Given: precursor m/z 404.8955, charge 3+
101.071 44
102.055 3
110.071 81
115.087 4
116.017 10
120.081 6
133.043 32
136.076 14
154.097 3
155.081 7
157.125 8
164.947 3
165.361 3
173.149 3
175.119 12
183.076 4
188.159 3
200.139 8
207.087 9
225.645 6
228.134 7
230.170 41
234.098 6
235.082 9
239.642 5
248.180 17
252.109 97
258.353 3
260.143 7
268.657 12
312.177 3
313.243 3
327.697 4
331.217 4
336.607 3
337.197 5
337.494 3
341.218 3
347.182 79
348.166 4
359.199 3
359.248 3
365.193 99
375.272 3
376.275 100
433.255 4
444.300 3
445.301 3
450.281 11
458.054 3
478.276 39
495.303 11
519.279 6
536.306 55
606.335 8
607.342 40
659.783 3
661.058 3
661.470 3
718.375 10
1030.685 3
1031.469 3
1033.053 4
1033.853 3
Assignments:
| m/z | ion |
|---|---|
| 376.28 | y1 |
| 536.31 | y2 |
| 268.66 | y2^2 |
| 607.34 | y3 |
| 252.11 | b2 |
| 365.19 | b3 |
| 478.28 | b4 |
| 239.64 | b4^2 |
| 606.34 | b5 |
| 359.25 | y1-17 |
| 519.28 | y2-17 |
| 260.14 | y2-17^2 |
| 718.38 | y4-17 |
| 234.10 | b2-18 |
| 235.08 | b2-17 |
| 347.18 | b3-18 |
| 348.17 | b3-17 |
| 337.20 | a3 |
| 450.28 | a4 |
| 200.14 | int. NL-28 |
| 228.13 | int. NL |
| 341.22 | int. NLL |
| 101.07 | immonium Q |
| 110.07 | immonium H |
| 133.04 | immonium C(cam) |
| 230.17 | cleaved tag |
Proposed peptide: HNLLQAC(+57.02)K(+229.16)
How sure: near certain, 99%
Molecular formula: C49[13C]4H90N15[15N]O14S | Mass error: -0.1 ppm | Taxon: Mus musculus | Observed mass: 1211.665 Da | Residues whose order the peaks leave open: H1-N2

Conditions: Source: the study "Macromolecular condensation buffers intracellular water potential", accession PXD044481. Source organism: Mus musculus. The sample: material: primary lung fibroblasts; tmt channels: control, hypoosmotic, hyperosmotic, low temperature, high temperature (duplicates) mixed in one run. The protease here was trypsin. Spectra from Q Exactive, fragmentation method HCD.